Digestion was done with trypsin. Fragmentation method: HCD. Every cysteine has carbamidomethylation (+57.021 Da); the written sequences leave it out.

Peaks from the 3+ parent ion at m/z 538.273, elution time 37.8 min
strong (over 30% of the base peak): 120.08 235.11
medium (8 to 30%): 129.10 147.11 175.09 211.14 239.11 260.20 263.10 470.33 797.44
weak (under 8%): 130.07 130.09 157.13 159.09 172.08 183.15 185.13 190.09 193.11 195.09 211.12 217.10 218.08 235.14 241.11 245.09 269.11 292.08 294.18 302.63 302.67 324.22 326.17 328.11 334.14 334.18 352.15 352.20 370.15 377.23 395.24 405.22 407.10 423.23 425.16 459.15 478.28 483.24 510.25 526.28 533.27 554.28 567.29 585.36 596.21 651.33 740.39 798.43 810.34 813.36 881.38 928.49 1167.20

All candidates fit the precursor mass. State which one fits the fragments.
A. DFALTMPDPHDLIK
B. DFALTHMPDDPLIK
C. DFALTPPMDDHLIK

Option B. For the b and y ions, the match counts are 5 for A, 9 for B and 6 for C.

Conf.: 99%
Assigned peaks: 120.08 [imm F], 129.10 [y(1)-H2O], 130.09 [y(1)-NH3], 147.11 [y(1)], 157.13 [internal-AL-CO], 183.15 [internal-PL-CO], 185.13 [internal-AL], 211.14 [internal-PL], 235.11 [a(2)], 239.11 [internal-TH], 241.11 [internal-HM-CO], 245.09 [b(2)-H2O], 260.20 [y(2)], 263.10 [b(2)], 269.11 [internal-HM], 326.17 [internal-DPL], 328.11 [internal-PDD], 334.14 [b(3)], 334.18 [internal-LTH-H2O], 352.20 [internal-LTH], 370.15 [internal-THM], 423.23 [internal-ALTH], 425.16 [internal-PDDP], 459.15 [internal-MPDD], 470.33 [y(4)], 483.24 [internal-LTHM], 533.27 [y(9)++], 585.36 [y(5)], 651.33 [internal-PDDPLI], 740.39 [y(13)-H2O++], 797.44 [y(7)], 928.49 [y(8)]